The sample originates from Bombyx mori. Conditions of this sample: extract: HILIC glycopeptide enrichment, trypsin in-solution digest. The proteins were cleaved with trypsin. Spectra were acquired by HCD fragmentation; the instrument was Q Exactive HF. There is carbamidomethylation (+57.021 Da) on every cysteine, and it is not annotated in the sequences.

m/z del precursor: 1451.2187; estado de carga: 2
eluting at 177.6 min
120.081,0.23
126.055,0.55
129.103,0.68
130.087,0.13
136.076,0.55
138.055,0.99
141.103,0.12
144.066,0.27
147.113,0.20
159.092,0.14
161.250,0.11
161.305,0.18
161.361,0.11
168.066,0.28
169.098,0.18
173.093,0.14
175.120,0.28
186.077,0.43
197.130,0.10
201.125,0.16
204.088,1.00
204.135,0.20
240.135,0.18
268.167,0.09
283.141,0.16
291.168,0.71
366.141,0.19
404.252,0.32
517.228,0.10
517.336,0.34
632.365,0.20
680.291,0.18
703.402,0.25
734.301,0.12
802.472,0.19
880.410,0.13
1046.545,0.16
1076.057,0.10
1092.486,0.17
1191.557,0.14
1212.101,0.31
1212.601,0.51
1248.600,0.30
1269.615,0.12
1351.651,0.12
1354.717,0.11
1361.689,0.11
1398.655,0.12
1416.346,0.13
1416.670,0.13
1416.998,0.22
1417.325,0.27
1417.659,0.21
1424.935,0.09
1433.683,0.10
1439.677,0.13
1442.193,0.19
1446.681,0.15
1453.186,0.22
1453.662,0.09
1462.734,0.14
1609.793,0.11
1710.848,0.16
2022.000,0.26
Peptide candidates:
  VTYN[Deamidated]GSEKPDVTFTISDEDVADLISGK: 0.95
Mods: deamidation on N4; Chemical formula: C126H197N29O49; Cleavages seen: 19 of 26; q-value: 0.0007; Neutral mass: 2900.423 Da
Annotation:
120.081  Imm-F
129.103  y1-H2O
130.087  y1-NH3
136.076  Imm-Y
147.113  y1
201.125  b2
204.135  y2
291.168  y3
404.252  y4
517.336  y5
632.365  y6
703.402  y7
734.301  b7-H2O
802.472  y8
880.410  b8
1046.545  y10
1092.486  b10
1191.557  b11
1212.101  y23 2+
1212.601  y23 2+ isotope
1248.600  y12
1269.615  y24 2+
1361.689  y13
1439.677  b13
1442.193  precursor-H2O 2+
1462.734  y14
1609.793  y15
1710.848  y16
2022.000  y19